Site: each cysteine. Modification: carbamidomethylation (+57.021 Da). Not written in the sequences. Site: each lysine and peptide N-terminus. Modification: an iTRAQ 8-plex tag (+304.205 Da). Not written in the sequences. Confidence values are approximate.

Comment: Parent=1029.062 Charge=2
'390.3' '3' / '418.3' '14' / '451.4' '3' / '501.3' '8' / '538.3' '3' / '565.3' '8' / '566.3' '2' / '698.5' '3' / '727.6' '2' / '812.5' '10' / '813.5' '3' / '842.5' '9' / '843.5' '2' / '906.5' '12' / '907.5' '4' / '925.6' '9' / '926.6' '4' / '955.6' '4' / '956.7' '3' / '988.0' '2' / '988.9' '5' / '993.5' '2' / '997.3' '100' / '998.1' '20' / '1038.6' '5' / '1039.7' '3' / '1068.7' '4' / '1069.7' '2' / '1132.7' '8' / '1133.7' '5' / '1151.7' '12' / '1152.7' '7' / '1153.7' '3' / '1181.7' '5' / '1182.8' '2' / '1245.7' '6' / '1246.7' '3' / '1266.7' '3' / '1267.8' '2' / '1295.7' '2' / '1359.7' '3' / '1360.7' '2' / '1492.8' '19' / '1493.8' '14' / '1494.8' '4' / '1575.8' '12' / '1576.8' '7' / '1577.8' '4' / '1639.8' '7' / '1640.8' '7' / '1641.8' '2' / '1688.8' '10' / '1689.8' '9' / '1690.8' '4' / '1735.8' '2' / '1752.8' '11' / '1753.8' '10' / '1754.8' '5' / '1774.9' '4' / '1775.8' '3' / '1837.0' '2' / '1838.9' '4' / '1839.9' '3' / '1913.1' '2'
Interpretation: IM[Oxidation]PEDIIINCSK
Assignment confidence: very high, 99%
Calculated monoisotopic mass: 2056.1158 Da
Share of listed intensity explained: 38%
Precursor neutral mass: 2056.109 Da
Order taken from the database: P3-E4
Matched peaks: y1 = 451.4, y2 = 538.3, y3 = 698.5, y4 = 812.5, y5 = 925.6, y6 = 1038.6, y7 = 1151.7, y8 = 1266.7, y10 = 1492.8, y11 = 1639.8, b1 = 418.3, b2 = 565.3, b5 = 906.5, b7 = 1132.7, b8 = 1245.7, b9 = 1359.7, a1 = 390.3, b2 iso1 = 566.3, y4 iso1 = 813.5, y5 iso1 = 926.6, y6 iso1 = 1039.7, y7 iso1 = 1152.7, b8 iso1 = 1246.7, y8 iso1 = 1267.8, b9 iso1 = 1360.7, y10 iso1 = 1493.8, y11 iso1 = 1640.8

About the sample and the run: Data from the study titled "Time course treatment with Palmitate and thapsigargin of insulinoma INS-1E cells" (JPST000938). The sample comes from Rattus rattus. Sample details: material: INS-1E insulinoma cells; strain: INS-1E. Cleavage enzyme: trypsin. The measurements used LTQ Orbitrap Velos as the mass spectrometer and CID for fragmentation. MS2 resolution: low (0.5 m/z tolerance).